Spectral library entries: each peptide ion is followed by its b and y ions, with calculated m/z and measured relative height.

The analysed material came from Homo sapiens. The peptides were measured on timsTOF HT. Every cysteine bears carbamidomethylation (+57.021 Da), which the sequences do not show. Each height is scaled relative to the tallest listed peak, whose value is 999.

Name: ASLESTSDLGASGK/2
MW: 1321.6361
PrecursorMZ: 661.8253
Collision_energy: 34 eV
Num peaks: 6
532.309 999 y6
835.416 483 y9
922.448 505 y10
1051.490 362 y11
1119.516 428 b12
1251.606 571 y13

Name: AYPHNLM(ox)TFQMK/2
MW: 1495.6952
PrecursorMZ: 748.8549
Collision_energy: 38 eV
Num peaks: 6
553.280 534 y4
583.262 999 b5
654.328 488 y5
801.363 511 y6
843.382 895 b7
914.447 848 y7

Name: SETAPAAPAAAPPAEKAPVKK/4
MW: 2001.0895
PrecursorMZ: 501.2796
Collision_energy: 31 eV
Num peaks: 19
275.208 123 y2
318.130 566 b3
471.329 704 y4
484.300 413 y9++
486.219 305 b5
532.827 999 y10++
542.366 404 y5
557.257 290 b6
568.345 285 y11++
628.294 310 b7
639.382 448 y13++
670.461 285 y6
687.909 305 y14++
799.504 177 y7
870.541 310 y8
967.594 694 y9
1064.646 512 y10
1135.683 236 y11
1277.758 182 y13

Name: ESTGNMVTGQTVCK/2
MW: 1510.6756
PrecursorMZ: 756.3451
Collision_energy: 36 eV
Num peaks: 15
307.143 999 y2
406.212 317 y3
489.194 558 b5
507.260 552 y4
620.234 688 b6
635.318 382 y5
692.340 976 y6
719.303 388 b7
793.387 476 y7
820.351 394 b8
877.372 329 b9
892.456 535 y8
1023.496 282 y9
1137.539 341 y10
1205.547 482 b12

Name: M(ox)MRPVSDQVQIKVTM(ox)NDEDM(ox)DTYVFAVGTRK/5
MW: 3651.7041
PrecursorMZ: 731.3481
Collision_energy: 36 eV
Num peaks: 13
280.679 548 y5++
303.214 999 y2
439.266 859 y8++
461.283 396 y4
560.352 341 y5
571.322 445 y10++
628.835 634 y11++
631.389 335 y6
718.337 664 b6
778.457 292 y7
877.525 292 y8
1040.589 469 y9
1141.636 481 y10

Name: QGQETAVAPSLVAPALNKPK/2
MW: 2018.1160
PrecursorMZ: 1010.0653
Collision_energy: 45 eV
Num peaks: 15
244.166 634 y2
372.261 221 y3
544.236 317 b5
599.388 449 y5
615.273 999 b6
714.342 622 b7
767.477 161 y7
785.379 215 b8
937.583 311 y9
969.464 485 b10
1050.667 287 y10
1082.548 586 b11
1234.752 317 y12
1252.653 329 b13
1305.789 867 y13

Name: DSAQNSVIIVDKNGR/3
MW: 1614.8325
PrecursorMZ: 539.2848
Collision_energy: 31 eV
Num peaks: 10
457.775 213 y8++
474.278 541 y4
589.305 921 y5
607.846 470 y11++
688.374 483 y6
707.394 999 y13++
801.458 586 y7
914.542 851 y8
928.473 567 b9
1100.642 432 y10

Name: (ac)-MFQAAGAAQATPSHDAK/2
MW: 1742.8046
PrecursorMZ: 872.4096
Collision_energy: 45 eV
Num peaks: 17
321.127 680 b2
333.177 472 y3
449.185 208 b3
520.222 331 b4
557.268 215 y5
591.260 319 b5
648.281 999 b6
654.321 472 y6
719.318 680 b7
755.368 331 y7
790.355 398 b8
826.405 398 y8
954.464 398 y9
1025.501 251 y10
1153.560 251 y12
1224.597 196 y13
1295.634 178 y14

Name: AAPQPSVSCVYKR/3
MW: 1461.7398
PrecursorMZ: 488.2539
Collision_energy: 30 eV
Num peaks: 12
303.214 483 y2
406.708 467 y6++
456.242 679 y7++
466.277 315 y3
548.284 956 y9++
565.346 695 y4
612.314 999 y10++
725.376 510 y5
812.408 934 y6
911.477 429 y7
998.509 380 y8
1095.562 233 y9

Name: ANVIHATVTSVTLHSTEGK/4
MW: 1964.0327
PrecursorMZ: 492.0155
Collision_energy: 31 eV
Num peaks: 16
329.661 415 y6++
333.177 991 y3
386.203 592 y7++
434.225 838 y4
436.727 799 y8++
486.261 645 y9++
521.257 960 y5
547.304 707 b11++
580.301 999 y11++
606.336 584 b6
658.315 369 y6
680.359 500 y13++
707.383 838 b7
771.400 538 y7
806.452 515 b8
872.447 223 y8

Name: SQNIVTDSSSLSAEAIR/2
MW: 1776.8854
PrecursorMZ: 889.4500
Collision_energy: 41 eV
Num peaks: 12
330.141 550 b3
359.240 486 y3
443.225 843 b4
542.293 825 b5
559.320 999 y5
643.341 275 b6
646.352 651 y6
758.368 614 b7
846.468 733 y8
1135.559 495 y11
1236.607 440 y12
1335.675 321 y13

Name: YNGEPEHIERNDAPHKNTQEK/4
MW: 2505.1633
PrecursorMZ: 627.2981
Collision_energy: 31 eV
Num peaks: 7
335.135 308 b3
374.203 591 y6++
505.262 264 y4
526.778 565 y9++
747.400 427 y6
884.458 258 y7
908.956 999 y15++